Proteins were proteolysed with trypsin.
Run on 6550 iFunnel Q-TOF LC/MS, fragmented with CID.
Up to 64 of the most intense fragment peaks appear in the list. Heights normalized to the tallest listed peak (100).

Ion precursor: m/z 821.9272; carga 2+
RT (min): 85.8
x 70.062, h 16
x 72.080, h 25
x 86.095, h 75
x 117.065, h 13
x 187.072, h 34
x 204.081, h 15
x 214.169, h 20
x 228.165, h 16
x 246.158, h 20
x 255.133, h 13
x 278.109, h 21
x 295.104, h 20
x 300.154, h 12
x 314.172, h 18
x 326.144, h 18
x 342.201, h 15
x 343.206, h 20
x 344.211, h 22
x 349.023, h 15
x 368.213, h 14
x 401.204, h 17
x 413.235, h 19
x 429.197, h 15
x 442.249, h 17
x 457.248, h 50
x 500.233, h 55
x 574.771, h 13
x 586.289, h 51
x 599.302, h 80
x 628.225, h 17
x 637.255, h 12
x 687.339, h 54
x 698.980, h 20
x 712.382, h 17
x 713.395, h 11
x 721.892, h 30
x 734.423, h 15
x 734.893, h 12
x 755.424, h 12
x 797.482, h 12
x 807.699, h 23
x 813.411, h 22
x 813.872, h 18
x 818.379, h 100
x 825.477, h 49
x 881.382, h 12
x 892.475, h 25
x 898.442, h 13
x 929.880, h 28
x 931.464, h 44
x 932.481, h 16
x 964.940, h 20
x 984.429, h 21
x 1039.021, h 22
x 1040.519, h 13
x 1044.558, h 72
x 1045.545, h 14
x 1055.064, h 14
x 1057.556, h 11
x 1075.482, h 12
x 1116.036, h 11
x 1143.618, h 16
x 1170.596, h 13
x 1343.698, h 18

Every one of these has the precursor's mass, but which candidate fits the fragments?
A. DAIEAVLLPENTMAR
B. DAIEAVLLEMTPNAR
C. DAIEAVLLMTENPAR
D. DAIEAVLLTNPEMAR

C.

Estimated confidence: high
Peak identities: y2 = 246.158, y3 = 343.206, y4 = 457.248, y5 = 586.289, y6 = 687.339, y7 = 818.379, y8 = 931.464, y9 = 1044.558, y10 = 1143.618, y12 = 1343.698, b2 = 187.072, b3 = 300.154, b4 = 429.197, b5 = 500.233, b6 = 599.302, b7 = 712.382, b8 = 825.477, b10 = 1057.556, a4 = 401.204, precursor-17^2+ = 813.411, internal AIE = 314.172, internal IEAV = 413.235, Imm-V = 72.080, Imm-L/I = 86.095